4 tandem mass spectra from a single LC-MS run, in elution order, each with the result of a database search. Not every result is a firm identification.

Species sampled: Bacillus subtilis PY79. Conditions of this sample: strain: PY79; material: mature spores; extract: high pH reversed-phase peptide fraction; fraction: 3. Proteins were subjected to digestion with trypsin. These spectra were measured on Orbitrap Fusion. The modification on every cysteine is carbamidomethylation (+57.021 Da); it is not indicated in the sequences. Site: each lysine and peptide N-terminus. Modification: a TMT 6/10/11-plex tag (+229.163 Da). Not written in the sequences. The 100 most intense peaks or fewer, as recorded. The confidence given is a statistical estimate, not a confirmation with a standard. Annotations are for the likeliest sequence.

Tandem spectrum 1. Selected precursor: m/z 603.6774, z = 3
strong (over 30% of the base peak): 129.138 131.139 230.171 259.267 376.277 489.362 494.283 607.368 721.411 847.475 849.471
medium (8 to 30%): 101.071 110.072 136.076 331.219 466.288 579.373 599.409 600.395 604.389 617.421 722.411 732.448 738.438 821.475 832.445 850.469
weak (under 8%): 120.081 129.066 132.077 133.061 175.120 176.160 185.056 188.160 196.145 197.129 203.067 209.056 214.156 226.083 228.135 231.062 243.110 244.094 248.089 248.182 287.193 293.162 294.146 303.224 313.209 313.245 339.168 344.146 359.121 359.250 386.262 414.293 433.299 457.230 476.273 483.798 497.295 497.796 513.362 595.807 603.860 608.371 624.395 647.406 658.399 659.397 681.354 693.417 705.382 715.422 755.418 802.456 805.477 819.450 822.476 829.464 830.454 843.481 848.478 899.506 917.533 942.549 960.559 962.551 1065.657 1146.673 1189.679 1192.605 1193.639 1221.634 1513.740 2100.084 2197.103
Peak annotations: nothing assigned
Putative peptide: none found

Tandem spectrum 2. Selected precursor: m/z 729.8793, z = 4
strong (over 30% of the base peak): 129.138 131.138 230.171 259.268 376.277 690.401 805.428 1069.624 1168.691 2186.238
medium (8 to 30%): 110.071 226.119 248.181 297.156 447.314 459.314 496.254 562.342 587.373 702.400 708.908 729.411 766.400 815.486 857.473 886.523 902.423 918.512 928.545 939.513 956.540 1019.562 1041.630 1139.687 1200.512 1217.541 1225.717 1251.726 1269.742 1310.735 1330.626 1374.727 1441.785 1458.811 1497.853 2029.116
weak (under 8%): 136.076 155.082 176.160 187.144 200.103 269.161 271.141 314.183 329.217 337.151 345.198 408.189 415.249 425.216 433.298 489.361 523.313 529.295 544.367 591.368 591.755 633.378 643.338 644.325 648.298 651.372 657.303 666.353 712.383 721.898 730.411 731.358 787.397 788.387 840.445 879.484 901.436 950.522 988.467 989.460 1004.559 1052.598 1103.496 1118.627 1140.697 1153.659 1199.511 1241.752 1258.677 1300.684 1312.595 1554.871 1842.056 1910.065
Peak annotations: nothing assigned
Putative peptide: not identified
Several fragments fit a peptide of similar m/z: ANNNSGNSNNLLVPGAAQAIDQM[Oxidation]K [z=4] - 376.277: y1 | 415.249: b2 | 523.313: y2 | 529.295: b3 | 643.338: b4 | 651.372: y3 | 766.400: y4 | 879.484: y5 | 901.436: b7 | 950.522: y6 | 988.467: b8 | 1374.727: y11

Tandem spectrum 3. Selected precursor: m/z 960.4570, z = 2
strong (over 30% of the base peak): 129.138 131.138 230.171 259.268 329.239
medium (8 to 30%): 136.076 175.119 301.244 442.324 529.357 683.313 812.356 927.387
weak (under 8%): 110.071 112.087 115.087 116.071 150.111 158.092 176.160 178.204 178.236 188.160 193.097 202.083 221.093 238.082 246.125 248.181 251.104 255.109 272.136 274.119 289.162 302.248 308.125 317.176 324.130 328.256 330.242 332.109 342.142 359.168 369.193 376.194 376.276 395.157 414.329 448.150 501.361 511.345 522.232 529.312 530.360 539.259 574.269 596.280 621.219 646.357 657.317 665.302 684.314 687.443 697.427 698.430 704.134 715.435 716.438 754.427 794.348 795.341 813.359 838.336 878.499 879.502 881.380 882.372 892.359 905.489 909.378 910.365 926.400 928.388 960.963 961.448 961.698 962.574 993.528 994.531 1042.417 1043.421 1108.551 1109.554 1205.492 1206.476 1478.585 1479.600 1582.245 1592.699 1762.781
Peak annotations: nothing assigned
Putative peptide: none found
Several fragments fit a peptide of similar m/z: VISWYDNESGYSNR [z=2] - 175.119: y1 | 289.162: y2 | 376.194: y3 | 442.324: b2 | 529.357: b3 | 539.259: y4 | 596.280: y5 | 683.313: y6 | 715.435: b4 | 812.356: y7 | 878.499: b5 | 926.400: y8 | 993.528: b6

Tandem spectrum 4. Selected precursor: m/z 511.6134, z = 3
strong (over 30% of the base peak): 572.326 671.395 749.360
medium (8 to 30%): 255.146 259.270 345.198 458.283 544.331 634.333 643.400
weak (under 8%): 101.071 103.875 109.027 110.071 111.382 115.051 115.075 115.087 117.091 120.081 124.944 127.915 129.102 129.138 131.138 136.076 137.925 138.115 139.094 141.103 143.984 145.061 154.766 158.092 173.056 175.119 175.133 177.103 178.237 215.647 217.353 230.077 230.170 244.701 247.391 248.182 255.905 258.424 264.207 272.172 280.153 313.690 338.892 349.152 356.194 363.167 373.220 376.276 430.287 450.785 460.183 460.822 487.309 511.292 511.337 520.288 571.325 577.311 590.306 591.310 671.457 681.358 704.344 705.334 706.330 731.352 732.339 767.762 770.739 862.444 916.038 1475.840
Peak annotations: nothing assigned
Putative peptide: unassigned